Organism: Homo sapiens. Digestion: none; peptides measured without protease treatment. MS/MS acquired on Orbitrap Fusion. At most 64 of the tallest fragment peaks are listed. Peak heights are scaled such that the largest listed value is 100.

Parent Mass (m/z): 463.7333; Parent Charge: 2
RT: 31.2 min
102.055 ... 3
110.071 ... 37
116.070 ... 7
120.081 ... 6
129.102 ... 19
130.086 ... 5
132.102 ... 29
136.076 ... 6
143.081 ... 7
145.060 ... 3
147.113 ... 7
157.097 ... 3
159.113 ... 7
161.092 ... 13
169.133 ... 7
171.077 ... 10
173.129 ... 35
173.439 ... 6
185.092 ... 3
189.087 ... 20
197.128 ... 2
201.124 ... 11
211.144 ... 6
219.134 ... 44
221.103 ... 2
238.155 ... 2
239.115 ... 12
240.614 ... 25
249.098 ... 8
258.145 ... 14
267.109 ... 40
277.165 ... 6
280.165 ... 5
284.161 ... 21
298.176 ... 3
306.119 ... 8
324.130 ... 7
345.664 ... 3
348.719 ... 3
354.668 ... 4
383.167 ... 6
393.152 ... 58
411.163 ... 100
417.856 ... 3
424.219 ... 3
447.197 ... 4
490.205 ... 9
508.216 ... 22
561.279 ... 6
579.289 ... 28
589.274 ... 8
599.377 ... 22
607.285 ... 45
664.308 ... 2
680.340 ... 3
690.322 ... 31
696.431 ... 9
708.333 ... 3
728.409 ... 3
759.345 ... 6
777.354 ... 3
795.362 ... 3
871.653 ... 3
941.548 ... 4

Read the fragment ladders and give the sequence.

Precursor neutral mass is 925.452 Da (m/z 463.7333, charge state 2+).

b series from the N-terminal end, starting value H+ (1.007):
b2 267.109: +266.102 = a gap that could be E + H
b3 324.130: +57.021 = G
b4 411.163: +87.033 = S
b5 508.216: +97.053 = P
b6 607.285: +99.069 = V
b7 708.333: +101.048 = T
b8 795.362: +87.029 = S
The last b ion falls 113.09 short of MH+ minus water, which corresponds to L/I

These steps get as far as <gap 266.102>GSPVTSL, leaving the gaps open. Any L could be I.

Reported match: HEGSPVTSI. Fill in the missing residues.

266.102: HE, 266.102 by calculation
Total: 925.451 Da calculated, 925.452 Da from the precursor.

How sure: 99%
Explained peaks: [(411.163, "b4"), (393.152, "b4-18"), (607.285, "b6"), (219.134, "y2"), (267.109, "b2"), (110.071, "H immonium"), (690.322, "b7-18"), (132.102, "y1"), (579.289, "a6"), (508.216, "b5"), (284.161, "int(SPV)"), (189.087, "int(TS)"), (161.092, "int(TS-28)"), (239.115, "a2"), (201.124, "y2-18"), (171.077, "int(TS-18)"), (490.205, "b5-18"), (306.119, "b3-18"), (589.274, "b6-18"), (249.098, "b2-18"), (169.133, "int(PV-28)"), (324.130, "b3"), (383.167, "a4"), (280.165, "int(PVT-18)"), (354.668, "b7^2"), (680.340, "a7"), (777.354, "b8-18"), (708.333, "b7"), (795.362, "b8"), (145.060, "int(GS)"), (298.176, "int(PVT)"), (102.055, "E immonium"), (185.092, "int(SP)"), (345.664, "b7-18^2"), (157.097, "int(SP-28)"), (197.128, "int(PV)")]